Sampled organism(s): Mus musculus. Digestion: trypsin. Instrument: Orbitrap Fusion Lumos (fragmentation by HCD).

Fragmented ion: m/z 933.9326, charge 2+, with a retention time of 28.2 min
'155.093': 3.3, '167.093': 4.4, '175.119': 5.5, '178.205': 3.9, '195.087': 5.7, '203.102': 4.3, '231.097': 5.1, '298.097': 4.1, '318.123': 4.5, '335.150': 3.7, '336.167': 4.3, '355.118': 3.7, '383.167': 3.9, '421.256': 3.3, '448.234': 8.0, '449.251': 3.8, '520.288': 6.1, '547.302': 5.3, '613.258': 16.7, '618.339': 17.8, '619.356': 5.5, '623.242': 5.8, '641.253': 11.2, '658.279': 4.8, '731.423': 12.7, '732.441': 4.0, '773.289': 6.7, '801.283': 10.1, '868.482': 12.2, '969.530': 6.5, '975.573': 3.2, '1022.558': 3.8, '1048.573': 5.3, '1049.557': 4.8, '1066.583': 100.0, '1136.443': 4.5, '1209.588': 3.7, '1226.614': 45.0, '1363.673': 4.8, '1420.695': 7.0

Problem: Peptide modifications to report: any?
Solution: Yes. Modification list: carbamidomethylation on C7 and carbamidomethylation on C15.

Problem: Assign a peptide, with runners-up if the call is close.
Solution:
1) TESEGHC[Carbamidomethyl]PTHIAVLC[Carbamidomethyl]R: 99%

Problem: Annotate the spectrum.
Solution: y_9 (1066.583) | y_10 (1226.614) | y_5 (618.339) | a_6 (613.258) | y_6 (731.423) | y_7 (868.482) | b_6 (641.253) | b_7 (801.283) | y_3 (448.234) | y_12 (1420.695) | a_7 (773.289) | y_8 (969.530) | PTHIA internal (520.288) | b_6-H2O (623.242) | GH internal (195.087) | y_1 (175.119) | PTHIAV internal (619.356) | y_4 (547.302) | y_9-H2O (1048.573) | b_2 (231.097) | y_11 (1363.673) | y_9-NH3 (1049.557) | b_10 (1136.443) | GH-CO internal (167.093) | PTH internal (336.167) | a_2 (203.102) | HC[Carbamidomethyl] internal (298.097) | PTHI internal (449.251) | y_2 (335.150) | GHC[Carbamidomethyl] internal (355.118) | y_10-NH3 (1209.588) | HIAV internal (421.256)